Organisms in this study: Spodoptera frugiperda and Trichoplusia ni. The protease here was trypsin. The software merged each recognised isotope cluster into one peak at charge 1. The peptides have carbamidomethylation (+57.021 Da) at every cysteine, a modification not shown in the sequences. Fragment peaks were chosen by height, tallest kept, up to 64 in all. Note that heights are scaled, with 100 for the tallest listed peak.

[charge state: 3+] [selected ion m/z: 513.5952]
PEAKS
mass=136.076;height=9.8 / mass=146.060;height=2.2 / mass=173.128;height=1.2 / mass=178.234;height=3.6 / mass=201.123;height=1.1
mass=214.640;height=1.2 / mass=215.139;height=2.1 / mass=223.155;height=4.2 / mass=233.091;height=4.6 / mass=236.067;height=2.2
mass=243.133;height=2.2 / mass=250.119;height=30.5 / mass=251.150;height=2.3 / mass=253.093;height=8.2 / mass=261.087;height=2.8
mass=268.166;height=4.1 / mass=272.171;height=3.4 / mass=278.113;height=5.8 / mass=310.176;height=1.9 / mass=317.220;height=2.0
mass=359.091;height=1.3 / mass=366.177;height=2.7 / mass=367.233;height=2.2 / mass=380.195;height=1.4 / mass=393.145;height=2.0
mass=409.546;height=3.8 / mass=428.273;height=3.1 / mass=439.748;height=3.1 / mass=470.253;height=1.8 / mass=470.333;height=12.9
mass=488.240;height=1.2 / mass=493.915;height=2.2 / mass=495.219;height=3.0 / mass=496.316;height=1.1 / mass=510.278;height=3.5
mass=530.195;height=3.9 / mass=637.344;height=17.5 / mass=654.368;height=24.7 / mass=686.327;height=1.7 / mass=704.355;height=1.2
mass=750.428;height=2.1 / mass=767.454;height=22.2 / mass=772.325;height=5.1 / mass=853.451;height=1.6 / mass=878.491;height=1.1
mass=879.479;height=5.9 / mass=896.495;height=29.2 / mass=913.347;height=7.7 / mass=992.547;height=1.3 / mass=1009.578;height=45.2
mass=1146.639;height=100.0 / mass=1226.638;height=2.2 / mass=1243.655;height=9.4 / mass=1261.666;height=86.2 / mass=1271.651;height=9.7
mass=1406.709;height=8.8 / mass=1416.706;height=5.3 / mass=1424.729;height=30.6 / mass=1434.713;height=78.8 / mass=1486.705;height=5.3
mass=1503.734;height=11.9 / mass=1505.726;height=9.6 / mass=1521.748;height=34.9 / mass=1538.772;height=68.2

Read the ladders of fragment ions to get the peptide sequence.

The precursor ion at m/z 513.5952 carries charge 3+, so its neutral mass is 1537.764 Da.

y-ion ladder, read starting at the C-terminus, from H2O plus a proton (19.018):
y2 272.171: +253.153 = possibly P + R (order not shown)
y3 428.273: +156.102 = R
y5 654.368: +226.095 = possibly E + P (order not shown)
y6 767.454: +113.086 = L/I
y7 896.495: +129.041 = E
y8 1009.578: +113.083 = L/I
y9 1146.639: +137.061 = H
y10 1261.666: +115.027 = D
y11 1424.729: +163.063 = Y
Remainder from the last y ion to MH+: 114.04 = N

b series (read from the N-terminus; start 1.007, a proton):
b2 278.113: +277.106 = possibly N + Y (order not shown)
b3 393.145: +115.032 = D
b4 530.195: +137.050 = H
b6 772.325: +242.130 = possibly E + L/I, or K + N (order not shown)

Together the steps give NYDHLEL(226.095 Da)R(253.153 Da), with each open stretch written as its mass. Leu and Ile weigh the same, so both are written L.

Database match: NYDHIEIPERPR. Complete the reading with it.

PE weighs 226.095, for the gap of 226.095.
PR weighs 253.154, for the gap of 253.153.
The whole peptide comes to 1537.764 Da, against 1537.764 measured.

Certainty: 99%
Fragment matches: {"272.17": "y2+", "428.27": "y3+", "214.64": "y3++", "654.37": "y5+", "767.45": "y6+", "896.50": "y7+", "1009.58": "y8+", "1146.64": "y9+", "1261.67": "y10+", "1424.73": "y11+", "278.11": "b2+", "393.15": "b3+", "530.20": "b4+", "772.33": "b6+", "637.34": "y5-NH3+", "750.43": "y6-NH3+", "878.49": "y7-H2O+", "439.75": "y7-H2O++", "992.55": "y8-NH3+", "1243.66": "y10-H2O+", "1406.71": "y11-H2O+", "704.36": "y11-NH3++", "261.09": "b2-NH3+", "250.12": "a2+", "1538.77": "p+", "215.14": "internal-IE-CO", "223.16": "internal-HI-CO", "243.13": "internal-IE", "251.15": "internal-HI", "253.09": "internal-DH", "366.18": "internal-DHI", "380.20": "internal-HIE", "495.22": "internal-DHIE", "136.08": "imm(Y)"}